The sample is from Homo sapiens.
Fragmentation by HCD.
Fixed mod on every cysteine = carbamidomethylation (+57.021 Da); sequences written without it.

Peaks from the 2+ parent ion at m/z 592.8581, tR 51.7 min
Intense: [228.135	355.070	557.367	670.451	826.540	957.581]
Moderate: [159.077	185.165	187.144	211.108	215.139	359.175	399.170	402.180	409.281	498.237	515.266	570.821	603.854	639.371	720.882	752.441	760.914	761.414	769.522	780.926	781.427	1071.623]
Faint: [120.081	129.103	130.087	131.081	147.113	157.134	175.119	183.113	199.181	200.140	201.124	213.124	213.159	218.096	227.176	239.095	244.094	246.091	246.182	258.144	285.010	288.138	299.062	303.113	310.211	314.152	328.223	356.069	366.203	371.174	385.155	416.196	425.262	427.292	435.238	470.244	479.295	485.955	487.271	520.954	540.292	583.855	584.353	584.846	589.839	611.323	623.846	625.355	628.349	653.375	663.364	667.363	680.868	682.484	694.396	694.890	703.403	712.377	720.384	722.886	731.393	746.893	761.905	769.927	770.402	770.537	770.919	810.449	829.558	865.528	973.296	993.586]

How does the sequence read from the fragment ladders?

From precursor m/z 592.8581 and charge 2+, the neutral mass comes to 1183.702 Da.

y series, read from the C-terminus, starting from water plus a proton (19.018):
y1 147.113: +128.095 = K
y2 246.182: +99.069 = V
y 557.367: +311.185 = a gap that this step does not resolve
y 670.451: +113.084 = L/I
y 769.522: +99.071 = V
y 826.540: +57.018 = G
y 957.581: +131.041 = M
y 1071.623: +114.042 = N
The gap from the last y ion to the whole peptide (MH+) is 113.09, which corresponds to L/I

Series: b; read from: N-terminus; start: a proton (1.007):
b2 228.135: +227.128 = a gap, perhaps A + R, or L/I + N, or Q + V
b3 359.175: +131.040 = M
b4 416.196: +57.021 = G
b5 515.266: +99.070 = V
b6 628.349: +113.083 = L/I

Result: LNMGVL{311.185}VK, incomplete where a mass is shown. L = Leu or Ile.

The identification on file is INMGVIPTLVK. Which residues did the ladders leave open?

- PTL: calculated 311.185, observed 311.185
Calculated mass 1183.700 Da; observed 1183.702 Da.

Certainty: 99%
Assigned peaks: y1-H2O (129.103); y1-NH3 (130.087); y1 (147.113); int VI-CO (185.165); int TL-CO (187.144); a2 (200.140); b2-NH3 (211.108); int VI (213.159); int TL (215.139); int NM-CO (218.096); b2 (228.135); int NM (246.091); y2 (246.182); int MGV (288.138); int NMG (303.113); int VIP (310.211); b3 (359.175); b4-NH3 (399.170); int NMGV (402.180); b4 (416.196); y9++ (479.295); a5 (487.271); b5-NH3 (498.237); b5 (515.266); y5 (557.367); precursor-H2O++ (583.855); precursor-H2O++ 13C (584.353); b6-NH3 (611.323); b6 (628.349); y6 (670.451); y7 (769.522); y8 (826.540); y9 (957.581); y10 (1071.623)